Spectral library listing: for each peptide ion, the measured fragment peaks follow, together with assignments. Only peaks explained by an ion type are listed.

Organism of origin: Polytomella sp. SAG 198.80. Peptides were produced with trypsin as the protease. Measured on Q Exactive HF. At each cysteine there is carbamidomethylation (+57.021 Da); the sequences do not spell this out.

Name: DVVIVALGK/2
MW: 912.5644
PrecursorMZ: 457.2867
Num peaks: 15
129.102 13 y1-H2O
130.086 9 y1-NH3
147.112 15 y1
187.107 90 a2
204.133 24 y2
215.101 36 b2
284.195 40 internal IVA
312.226 18 internal VVI
314.169 16 b3
317.216 37 y3
383.263 30 internal VIVA
388.253 48 y4
487.319 95 y5
600.404 97 y6
699.472 100 y7
Estimated probability: 99%

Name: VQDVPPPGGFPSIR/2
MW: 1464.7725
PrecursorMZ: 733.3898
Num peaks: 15
175.117 1 y1
201.122 1 internal SI
228.133 3 b2
244.091 2 internal QD
343.159 10 b3
415.727 2 y8²⁺
464.252 15 y9²⁺
472.281 1 y4
512.779 7 y10²⁺
830.443 21 y8
910.466 3 y9-NH3
927.501 20 y9
1007.515 7 y10-NH3
1024.550 100 y10
1238.635 13 y12
Estimated probability: 99%

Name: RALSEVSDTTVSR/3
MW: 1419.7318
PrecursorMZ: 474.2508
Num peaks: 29
175.119 5 y1
187.108 1 internal VS
203.066 1 internal SD
217.082 1 internal SE
245.124 2 y2-NH3
262.150 3 y2
313.234 1 a3
341.228 3 b3
344.195 1 y3-NH3
361.219 9 y3
410.251 4 b4-H2O
428.262 7 b4
444.255 1 y4-H2O
462.267 19 y4
529.308 27 a5
539.291 4 b5-H2O
545.301 2 y5-H2O
557.304 100 b5
563.315 33 y5
628.378 15 a6
656.371 23 b6
660.331 10 y6-H2O
678.341 26 y6
715.410 3 a7
725.392 3 b7-H2O
743.398 6 b7
747.362 22 y7-H2O
765.375 55 y7
858.432 21 b8
Estimated probability: 99%